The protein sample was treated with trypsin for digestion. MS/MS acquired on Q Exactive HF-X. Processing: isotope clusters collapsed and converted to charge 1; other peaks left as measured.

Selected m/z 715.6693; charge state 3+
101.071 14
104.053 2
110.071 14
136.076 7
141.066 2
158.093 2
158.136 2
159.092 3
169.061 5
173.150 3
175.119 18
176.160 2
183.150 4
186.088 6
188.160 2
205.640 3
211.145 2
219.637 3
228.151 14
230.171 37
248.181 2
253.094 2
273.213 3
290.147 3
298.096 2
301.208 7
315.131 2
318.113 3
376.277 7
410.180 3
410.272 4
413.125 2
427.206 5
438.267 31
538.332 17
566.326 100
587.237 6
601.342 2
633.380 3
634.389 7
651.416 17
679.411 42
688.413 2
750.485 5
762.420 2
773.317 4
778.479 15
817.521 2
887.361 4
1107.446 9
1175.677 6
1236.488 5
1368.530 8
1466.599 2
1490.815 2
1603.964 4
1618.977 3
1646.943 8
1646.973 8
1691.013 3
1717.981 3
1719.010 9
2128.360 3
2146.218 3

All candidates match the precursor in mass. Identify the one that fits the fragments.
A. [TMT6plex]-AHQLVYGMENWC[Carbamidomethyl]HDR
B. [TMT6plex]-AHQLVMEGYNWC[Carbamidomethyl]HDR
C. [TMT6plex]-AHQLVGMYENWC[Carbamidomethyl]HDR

[TMT6plex]-AHQLVMEGYNWC[Carbamidomethyl]HDR, listed as B.

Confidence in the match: 99%
Annotation:
101.07 → immonium Q
104.05 → immonium M
110.07 → immonium H
136.08 → immonium Y
158.09 → y1-NH3
159.09 → immonium W
175.12 → y1
219.64 → b2++
230.17 → whole tag
253.09 → int HD
273.21 → a1
290.15 → y2
298.10 → int C[Carbamidomethyl]H
301.21 → b1
318.11 → int MEG
410.18 → y3-NH3
410.27 → a2
413.13 → int C[Carbamidomethyl]HD
427.21 → y3
438.27 → b2
538.33 → a3
566.33 → b3
587.24 → y4
651.42 → a4
679.41 → b4
750.49 → a5
773.32 → y5
778.48 → b5
887.36 → y6
1107.45 → y8
1236.49 → y9
1466.60 → y11